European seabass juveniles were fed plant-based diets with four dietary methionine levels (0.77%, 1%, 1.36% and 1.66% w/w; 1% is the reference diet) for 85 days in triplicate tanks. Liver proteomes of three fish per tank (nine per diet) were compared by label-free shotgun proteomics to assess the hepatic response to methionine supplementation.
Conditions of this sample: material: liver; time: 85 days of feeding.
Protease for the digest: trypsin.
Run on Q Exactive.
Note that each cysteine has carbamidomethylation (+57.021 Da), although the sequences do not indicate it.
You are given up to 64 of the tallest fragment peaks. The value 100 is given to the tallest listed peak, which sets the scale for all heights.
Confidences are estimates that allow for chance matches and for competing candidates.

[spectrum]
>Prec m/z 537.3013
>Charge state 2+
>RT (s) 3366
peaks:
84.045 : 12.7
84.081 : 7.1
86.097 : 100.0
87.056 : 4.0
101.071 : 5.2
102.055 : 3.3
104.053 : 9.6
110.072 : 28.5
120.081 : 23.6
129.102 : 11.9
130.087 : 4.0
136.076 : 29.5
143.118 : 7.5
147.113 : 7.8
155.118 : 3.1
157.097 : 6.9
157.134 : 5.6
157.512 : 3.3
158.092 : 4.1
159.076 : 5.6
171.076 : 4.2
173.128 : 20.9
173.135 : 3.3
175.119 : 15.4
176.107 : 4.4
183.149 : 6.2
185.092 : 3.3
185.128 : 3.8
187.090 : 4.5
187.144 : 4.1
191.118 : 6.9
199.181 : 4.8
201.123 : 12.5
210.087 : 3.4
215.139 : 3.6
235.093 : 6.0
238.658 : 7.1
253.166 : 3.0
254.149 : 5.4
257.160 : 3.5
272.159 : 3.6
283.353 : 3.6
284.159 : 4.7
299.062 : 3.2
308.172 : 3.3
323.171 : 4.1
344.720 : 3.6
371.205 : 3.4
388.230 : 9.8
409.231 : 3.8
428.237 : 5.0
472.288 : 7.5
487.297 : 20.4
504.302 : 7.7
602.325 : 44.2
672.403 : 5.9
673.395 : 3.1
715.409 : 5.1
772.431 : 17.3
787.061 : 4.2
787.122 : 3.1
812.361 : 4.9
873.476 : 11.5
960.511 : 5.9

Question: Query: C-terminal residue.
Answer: That is arginine (R).

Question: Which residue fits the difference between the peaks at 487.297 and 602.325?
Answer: The interval measures 115.028 and matches aspartate (D), residue mass 115.027.

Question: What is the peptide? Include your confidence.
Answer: LSTGLDVNVR
Match probability: 99%

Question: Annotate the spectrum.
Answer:
86.097	L/I immonium
87.056	N immonium
158.092	y1-NH3
159.076	int(TG)
173.128	a2
175.119	y1
201.123	b2
254.149	int(TGL-H2O)
257.160	y2-NH3
272.159	int(TGL)
284.159	b3-H2O
371.205	y3-NH3
388.230	y3
428.237	y8-H2O^2+
487.297	y4
602.325	y5
715.409	y6
772.431	y7
873.476	y8
960.511	y9